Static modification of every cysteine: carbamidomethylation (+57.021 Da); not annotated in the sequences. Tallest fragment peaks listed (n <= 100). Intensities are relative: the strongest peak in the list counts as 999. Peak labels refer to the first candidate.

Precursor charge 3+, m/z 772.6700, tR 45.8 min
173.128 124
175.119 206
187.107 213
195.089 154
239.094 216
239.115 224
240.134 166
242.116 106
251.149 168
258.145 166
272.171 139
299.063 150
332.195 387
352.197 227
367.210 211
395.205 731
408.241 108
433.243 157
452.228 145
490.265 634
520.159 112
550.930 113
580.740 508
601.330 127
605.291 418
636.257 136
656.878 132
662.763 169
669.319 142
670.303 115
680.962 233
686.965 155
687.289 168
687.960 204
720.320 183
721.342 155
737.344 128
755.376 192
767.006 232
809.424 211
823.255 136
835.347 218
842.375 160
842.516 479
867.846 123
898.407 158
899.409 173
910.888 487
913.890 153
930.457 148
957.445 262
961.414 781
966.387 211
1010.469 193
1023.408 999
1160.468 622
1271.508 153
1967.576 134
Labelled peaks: HG internal at 195.089, HT internal at 239.115, b2-H2O+ at 240.134, b2+ at 258.145, y3+ at 332.195, LHT internal at 352.197, a3+ at 367.210, b3+ at 395.205, y4+ at 433.243, y5+ at 490.265, y11++ at 580.740, y6+ at 605.291, y12-NH3++ at 636.257, y20+++ at 686.965, y7+ at 720.320, b7+ at 755.376, precursor-NH3+++ at 767.006, y8+ at 835.347, y18++ at 910.888, b17++ at 913.890, b9+ at 957.445, y19++ at 961.414, y9+ at 966.387, b10-H2O+ at 1010.469, y10+ at 1023.408, y11+ at 1160.468, y12-NH3+ at 1271.508
Suggested sequence: [Carbamyl]-TLHTSTAMAAQHGMDDDGTGQK
How sure: very strong, 99%
Other possibilities: none found
Elemental formula: C91H146N30O37S2 | Theoretical neutral mass: 2314.9907 Da | Mass error: -1.1 ppm | Protein: Gelsolin (GSN, P06396) | Order not fixed by the main ion series: T1-L2, S5-A7, M8-A9, A10-Q11, G20-K22

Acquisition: Source organism: Homo sapiens. Recorded for this sample: material: saphenous vein tissue; clinical group: normal saphenous vein; extract: 4 M guanidine hydrochloride extract. Fragment ions were generated by HCD.